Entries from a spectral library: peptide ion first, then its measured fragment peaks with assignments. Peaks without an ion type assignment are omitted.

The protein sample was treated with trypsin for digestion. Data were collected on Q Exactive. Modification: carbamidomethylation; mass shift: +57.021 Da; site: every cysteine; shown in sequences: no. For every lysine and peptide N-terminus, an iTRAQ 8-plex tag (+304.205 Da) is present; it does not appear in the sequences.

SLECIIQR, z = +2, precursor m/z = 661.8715
101.071	8	Q immonium
102.055	6	E immonium
112.087	8	R-NH3 immonium
133.043	6	C(cam) immonium
158.092	16	y1-NH3+
175.119	100	y1+
286.150	5	y2-NH3+
303.177	6	y2+
305.208	19	whole tag
392.241	21	b1+
399.232	5	y3-NH3+
416.263	8	y3+
505.325	6	b2+
529.339	7	y4+
634.368	8	b3+
652.871	6	precursor-H2O++
653.363	7	precursor-NH3++
689.370	27	y5+
794.397	20	b4+
818.417	16	y6+
907.485	16	b5+
931.497	9	y7+
Certainty: 99%

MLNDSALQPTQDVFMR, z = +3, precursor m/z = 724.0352
101.071	26	Q immonium
104.053	6	M immonium
112.087	4	R-NH3 immonium
157.133	4	internal AL-CO
171.113	6	internal PT-CO
175.119	26	y1+
181.097	2	internal PT-H2O
185.128	3	internal AL
199.107	7	internal PT
230.076	3	internal ND
230.113	3	internal TQ
242.149	11	internal LQ
244.093	3	internal QD
289.133	4	y2-NH3+
306.161	6	y2+
309.156	7	internal QPT-H2O
327.168	2	internal QPT
343.161	3	internal LND
408.253	7	a1+
436.193	2	y3-NH3+
436.249	54	b1+
442.191	15	internal PTQD
453.228	12	y3+
497.243	3	y8++
521.340	2	a2+
541.261	4	y14+++
549.334	23	b2+
552.296	30	y4+
663.379	13	b3+
667.323	12	y5+
778.402	29	b4+
795.377	15	y6+
847.424	23	b5-H2O+
865.436	28	b5+
896.428	16	y7+
908.474	13	a6+
918.460	13	b6-H2O+
936.473	54	b6+
975.466	7	y8-H2O+
976.466	7	y8-NH3+
993.481	100	y8+
1049.564	11	b7+
1104.525	15	y9-NH3+
1121.530	7	y9+
1177.609	3	b8+
Certainty: 99%